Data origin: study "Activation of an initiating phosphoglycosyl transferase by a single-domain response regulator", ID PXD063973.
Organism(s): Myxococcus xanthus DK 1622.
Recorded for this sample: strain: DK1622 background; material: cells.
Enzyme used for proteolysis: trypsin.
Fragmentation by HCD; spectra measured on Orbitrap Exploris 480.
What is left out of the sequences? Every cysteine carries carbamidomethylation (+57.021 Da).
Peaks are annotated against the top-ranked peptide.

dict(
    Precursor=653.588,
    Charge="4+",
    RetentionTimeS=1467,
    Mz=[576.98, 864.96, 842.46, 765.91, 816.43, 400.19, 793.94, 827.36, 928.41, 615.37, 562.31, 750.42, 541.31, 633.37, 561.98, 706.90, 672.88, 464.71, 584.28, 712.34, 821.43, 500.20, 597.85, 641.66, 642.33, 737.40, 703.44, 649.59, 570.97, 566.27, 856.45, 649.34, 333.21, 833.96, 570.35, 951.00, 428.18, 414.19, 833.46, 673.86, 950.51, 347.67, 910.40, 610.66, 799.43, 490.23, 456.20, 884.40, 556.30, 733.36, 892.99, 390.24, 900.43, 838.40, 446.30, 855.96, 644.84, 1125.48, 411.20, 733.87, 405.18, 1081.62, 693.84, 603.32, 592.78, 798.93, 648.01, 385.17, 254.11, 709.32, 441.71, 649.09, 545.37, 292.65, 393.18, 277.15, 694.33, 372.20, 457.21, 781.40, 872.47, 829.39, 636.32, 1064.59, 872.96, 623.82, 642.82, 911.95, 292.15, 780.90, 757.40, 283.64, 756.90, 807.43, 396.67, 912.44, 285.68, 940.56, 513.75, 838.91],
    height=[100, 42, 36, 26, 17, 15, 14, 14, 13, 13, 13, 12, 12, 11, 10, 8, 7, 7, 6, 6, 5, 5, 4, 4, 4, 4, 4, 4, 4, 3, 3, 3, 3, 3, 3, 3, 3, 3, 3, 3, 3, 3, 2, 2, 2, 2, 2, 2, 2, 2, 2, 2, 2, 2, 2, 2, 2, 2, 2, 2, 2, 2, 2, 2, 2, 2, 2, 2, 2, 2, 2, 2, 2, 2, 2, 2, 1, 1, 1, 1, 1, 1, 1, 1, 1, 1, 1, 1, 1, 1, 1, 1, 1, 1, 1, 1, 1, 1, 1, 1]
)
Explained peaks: 570.35 -> y5; 285.68 -> y5^2+; 1081.62 -> y10; 541.31 -> y10^2+; 597.85 -> y11^2+ +L; 633.37 -> y12^2+ +A; 706.90 -> y13^2+ +F; 750.42 -> y14^2+ +S; 793.94 -> y15^2+ +S; 842.46 -> y16^2+ +P; 561.98 -> y16^3+; 892.99 -> y17^2+ +T; 400.19 -> b4; 584.28 -> b6 +PS; 712.34 -> b7 +Q; 827.36 -> b8 +D; 414.19 -> b8^2+; 928.41 -> b9 +T; 464.71 -> b9^2+; 709.32 -> b14^2+; 1064.59 -> y10-NH3; 833.46 -> y16-H2O^2+; 566.27 -> b6-H2O; 283.64 -> b6-H2O^2+; 694.33 -> b7-H2O; 347.67 -> b7-H2O^2+; 405.18 -> b8-H2O^2+; 910.40 -> b9-H2O; 456.20 -> b9-NH3^2+; 372.20 -> a4; 649.09 -> p-H2O^4+; 649.34 -> p-NH3^4+; 393.18 -> internal SSFA; 428.18 -> internal PSQD; 490.23 -> internal PSSFA; 603.32 -> internal PSSFAL; 562.31 -> y16^3+ M+1; 649.59 -> p-NH3^4+ M+1; 833.96 -> y16-H2O^2+ M+1
Best candidate: RDGAPSQDTPSSFALPVVTDRPAAR (firm)
Theoretical neutral mass: 2610.3150 Da
Share of listed intensity explained: 42%
Cleavages seen: 12 of 24
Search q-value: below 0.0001
Protein match: Molybdopterin oxidoreductase, iron-sulfur binding subunit (MXAN_6079, Q1CZF9)
Observed mass: 2610.323 Da
Order not fixed by the main ion series: R1-A4, P5-S6, P16-D20, R21-R25